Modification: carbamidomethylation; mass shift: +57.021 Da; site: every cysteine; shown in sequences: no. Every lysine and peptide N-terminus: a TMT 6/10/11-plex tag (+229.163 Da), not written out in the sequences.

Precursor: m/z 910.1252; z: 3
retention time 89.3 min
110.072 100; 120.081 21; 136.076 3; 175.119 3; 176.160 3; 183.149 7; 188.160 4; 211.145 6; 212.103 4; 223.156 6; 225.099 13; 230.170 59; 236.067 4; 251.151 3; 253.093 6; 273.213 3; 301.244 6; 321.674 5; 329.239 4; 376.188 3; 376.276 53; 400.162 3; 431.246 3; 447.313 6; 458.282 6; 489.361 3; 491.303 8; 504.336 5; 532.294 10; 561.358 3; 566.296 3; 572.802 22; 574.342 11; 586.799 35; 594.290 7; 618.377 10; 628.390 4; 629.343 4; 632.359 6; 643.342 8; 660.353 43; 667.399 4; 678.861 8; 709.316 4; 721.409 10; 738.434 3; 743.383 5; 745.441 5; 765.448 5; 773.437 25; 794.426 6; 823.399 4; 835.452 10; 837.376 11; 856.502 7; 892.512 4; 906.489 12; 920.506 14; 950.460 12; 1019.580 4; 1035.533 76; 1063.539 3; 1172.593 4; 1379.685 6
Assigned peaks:
110.072: imm. H
120.081: imm. F
223.156: int(HI-CO)
225.099: int(DH-CO)
230.170: whole tag
251.151: int(HI)
253.093: int(DH)
376.188: int(LFD)
376.276: y(1)
400.162: int(FDH)
431.246: b(3)
491.303: y(2)
532.294: b(4)
574.342: y(3)-CH4SO
586.799: b(9)++
632.359: a(5)
643.342: b(10)++
660.353: b(5)
678.861: b(11)++
721.409: y(4)-CH4SO
743.383: b(12)++
745.441: a(6)
773.437: b(6)
823.399: b(13)++
835.452: y(5)-CH4SO
892.512: a(7)
906.489: y(6)-CH4SO
920.506: b(7)
1019.580: y(7)-CH4SO
1035.533: b(8)
1172.593: b(9)
1379.685: y(10)-CH4SO
Rank 1: GSGTQLFDHIAECLANFM[Oxidation]DK
Certainty: 0.99
Could also be: none
Molecular formula: C113[13C]8H188N28[15N]2O37S2
Calculated mass: 2727.3402 Da
Error: +5.0 ppm
Matched intensity: 76%
Backbone bonds with an ion: 13 of 19
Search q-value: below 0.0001
Organism: Mus musculus
Neutral mass: 2727.354 Da
Looks chimeric with: VELGIDLLAYGAK (2+), giving y(2) 447.313, b(2) 458.282, y(3) 504.336, b(4) 628.390, y(4) 667.399, y(5) 738.434, b(6) 856.502

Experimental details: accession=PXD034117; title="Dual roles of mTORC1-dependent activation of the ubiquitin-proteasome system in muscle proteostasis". Material from Mus musculus was analysed. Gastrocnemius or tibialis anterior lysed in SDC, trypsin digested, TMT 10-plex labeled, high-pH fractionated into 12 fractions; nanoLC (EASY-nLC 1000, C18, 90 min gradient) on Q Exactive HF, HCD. The sample: material: skeletal muscle. For digestion, trypsin was used. Source instrument: Q Exactive HF.